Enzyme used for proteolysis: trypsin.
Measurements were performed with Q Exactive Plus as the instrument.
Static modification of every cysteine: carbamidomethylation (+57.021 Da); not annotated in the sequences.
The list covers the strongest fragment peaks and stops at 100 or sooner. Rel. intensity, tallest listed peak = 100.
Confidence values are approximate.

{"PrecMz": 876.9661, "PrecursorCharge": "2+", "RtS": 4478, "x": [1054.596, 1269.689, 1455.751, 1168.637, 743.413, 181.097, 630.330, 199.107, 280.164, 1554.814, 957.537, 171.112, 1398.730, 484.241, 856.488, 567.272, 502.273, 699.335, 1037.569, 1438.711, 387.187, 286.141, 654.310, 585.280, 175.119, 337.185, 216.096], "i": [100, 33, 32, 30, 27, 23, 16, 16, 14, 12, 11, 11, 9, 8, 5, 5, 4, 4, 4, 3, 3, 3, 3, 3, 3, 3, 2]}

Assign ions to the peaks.
175.119 y1+, 502.273 y4+, 630.330 y5+, 743.413 y6+, 856.488 y7+, 957.537 y8+, 1054.596 y9+, 1168.637 y10+, 1269.689 y11+, 1398.730 y12+, 1455.751 y13+, 1554.814 y14+, 199.107 b2+, 484.241 b5+, 585.280 b6+, 699.335 b7+, 1037.569 y9-NH3+, 1438.711 y13-NH3+, 181.097 b2-H2O+, 280.164 b3-H2O+, 337.185 b4-H2O+, 567.272 b6-H2O+, 171.112 a2+, 216.096 internal TN, 286.141 internal VGE, 387.187 internal TVGE

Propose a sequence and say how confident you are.
PTVGETNPTIIQNNVR (prob. 0.99)

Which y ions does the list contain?
y1, y4, y5, y6, y7, y8, y9, y10, y11, y12, y13 and y14.

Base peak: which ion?
The ion y9+ accounts for m/z 1054.596: the last 9 residues (PTIIQNNVR), charge 1+.

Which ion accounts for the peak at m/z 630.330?
Peak at m/z 630.330, assigned y5+: the last 5 residues (QNNVR), charge 1+.